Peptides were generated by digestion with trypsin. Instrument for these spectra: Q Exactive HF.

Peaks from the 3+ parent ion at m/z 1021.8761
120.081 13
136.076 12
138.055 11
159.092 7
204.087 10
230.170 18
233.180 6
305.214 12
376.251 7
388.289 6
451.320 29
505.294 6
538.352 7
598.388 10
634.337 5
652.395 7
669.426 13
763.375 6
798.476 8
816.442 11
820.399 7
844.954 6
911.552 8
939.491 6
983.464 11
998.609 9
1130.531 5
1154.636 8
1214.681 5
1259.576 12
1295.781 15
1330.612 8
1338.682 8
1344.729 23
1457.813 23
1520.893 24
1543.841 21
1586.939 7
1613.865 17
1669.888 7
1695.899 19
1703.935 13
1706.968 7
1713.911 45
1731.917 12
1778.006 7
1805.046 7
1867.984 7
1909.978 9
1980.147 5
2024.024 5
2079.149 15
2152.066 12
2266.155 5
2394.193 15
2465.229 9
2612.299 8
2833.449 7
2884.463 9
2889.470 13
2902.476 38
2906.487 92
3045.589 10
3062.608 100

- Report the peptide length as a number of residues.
  It contains 18 residues.

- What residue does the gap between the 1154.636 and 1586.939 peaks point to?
  The residue matching the gap of 432.303 is lysine (K) with a TMTpro tag, residue mass 432.302.

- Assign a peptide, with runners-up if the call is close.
  [+304.2071]-AEEEGYFEAFK[+304.2071]NELEAFK[+304.2071]
Match confidence: almost certain, 99%
Close rivals: none

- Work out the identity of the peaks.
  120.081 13 Imm-F
136.076 12 Imm-Y
138.055 11 n/a
159.092 7 n/a
204.087 10 n/a
230.170 18 n/a
233.180 6 n/a
305.214 12 cleaved tag
376.251 7 b1
388.289 6 n/a
451.320 29 y1
505.294 6 b2
538.352 7 n/a
598.388 10 y2
634.337 5 b3
652.395 7 y3-NH3
669.426 13 y3
763.375 6 b4
798.476 8 n/a
816.442 11 n/a
820.399 7 b5
844.954 6 n/a
911.552 8 y5
939.491 6 n/a
983.464 11 b6
998.609 9 n/a
1130.531 5 b7
1154.636 8 y7
1214.681 5 n/a
1259.576 12 b8
1295.781 15 n/a
1330.612 8 b9
1338.682 8 n/a
1344.729 23 n/a
1457.813 23 n/a
1520.893 24 n/a
1543.841 21 n/a
1586.939 7 y8
1613.865 17 n/a
1669.888 7 n/a
1695.899 19 n/a
1703.935 13 n/a
1706.968 7 n/a
1713.911 45 n/a
1731.917 12 n/a
1778.006 7 n/a
1805.046 7 y10
1867.984 7 n/a
1909.978 9 b11
1980.147 5 n/a
2024.024 5 b12
2079.149 15 n/a
2152.066 12 n/a
2266.155 5 b14
2394.193 15 n/a
2465.229 9 n/a
2612.299 8 n/a
2833.449 7 n/a
2884.463 9 n/a
2889.470 13 n/a
2902.476 38 n/a
2906.487 92 n/a
3045.589 10 n/a
3062.608 100 n/a

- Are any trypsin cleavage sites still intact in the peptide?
  1; cleavage was missed after K11.

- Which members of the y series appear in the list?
  y1, y2, y3, y5, y7, y8 and y10.

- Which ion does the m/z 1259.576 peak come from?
  That peak, m/z 1259.576, is b8: the first 8 residues (AEEEGYFE), charge 1+.